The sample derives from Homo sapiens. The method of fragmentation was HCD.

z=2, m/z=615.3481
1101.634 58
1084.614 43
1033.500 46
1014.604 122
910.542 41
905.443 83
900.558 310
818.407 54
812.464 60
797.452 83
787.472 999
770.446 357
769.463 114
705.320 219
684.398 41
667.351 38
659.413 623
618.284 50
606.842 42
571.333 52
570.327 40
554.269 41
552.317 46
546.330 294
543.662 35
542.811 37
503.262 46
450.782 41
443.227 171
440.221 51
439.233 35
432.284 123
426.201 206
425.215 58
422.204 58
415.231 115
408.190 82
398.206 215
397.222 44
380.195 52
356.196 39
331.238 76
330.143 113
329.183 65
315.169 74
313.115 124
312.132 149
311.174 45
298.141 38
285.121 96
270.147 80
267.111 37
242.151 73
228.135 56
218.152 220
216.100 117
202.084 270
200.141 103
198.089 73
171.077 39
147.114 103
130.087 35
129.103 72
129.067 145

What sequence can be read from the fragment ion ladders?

The neutral mass calculated from the precursor m/z 615.3481 and charge 2+ is 1228.682 Da.

y ions, from the C-terminus, starting at water plus a proton (19.018):
y1 147.114: +128.096 = K
y2 218.152: +71.038 = A
y3 331.238: +113.086 = L/I
y4 432.284: +101.046 = T
y5 546.330: +114.046 = N
y6 659.413: +113.083 = L/I
y7 787.472: +128.059 = Q
y8 900.558: +113.086 = L/I
y9 1014.604: +114.046 = N
y10 1101.634: +87.030 = S
Interval from the last y ion to the full peptide (MH+): 128.05 = possibly Q, or A + G (order not shown)

b ions: N-terminus first, starting mass one proton (1.007):
b 129.067: +128.060 = possibly Q, or A + G (order not shown)
b 216.100: +87.033 = S
b 330.143: +114.043 = N
b 443.227: +113.084 = L/I

Combined: <gap 128.060>SNLQLNTLAK. These steps give only the mass of each gap. L stands for leucine or isoleucine, which have the same mass.

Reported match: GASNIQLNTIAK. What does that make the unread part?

The gap of 128.060 is GA, calculated 128.059.
The peptide's calculated mass is 1228.678 Da.

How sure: very strong
Peak identities:
y(1) 147.114
y(2) 218.152
y(3) 331.238
y(4) 432.284
y(5) 546.330
y(6) 659.413
y(7) 787.472
y(8) 900.558
y(8)++ 450.782
y(9) 1014.604
y(10) 1101.634
b(2) 129.067
b(3) 216.100
b(4) 330.143
b(5) 443.227
y(1)-H2O 129.103
y(1)-NH3 130.087
y(2)-H2O 200.141
y(7)-H2O 769.463
y(7)-NH3 770.446
y(10)-NH3 1084.614
y(10)-NH3++ 542.811
b(3)-H2O 198.089
b(4)-H2O 312.132
b(4)-NH3 313.115
b(5)-H2O 425.215
b(5)-NH3 426.201
b(7)-NH3 667.351
a(5) 415.231
precursor-NH3++ 606.842
internal SN 202.084
internal NI 228.135
internal IQ 242.151
internal LNT-H2O 311.174
internal SNI 315.169
internal LNT 329.183
internal NIQ 356.196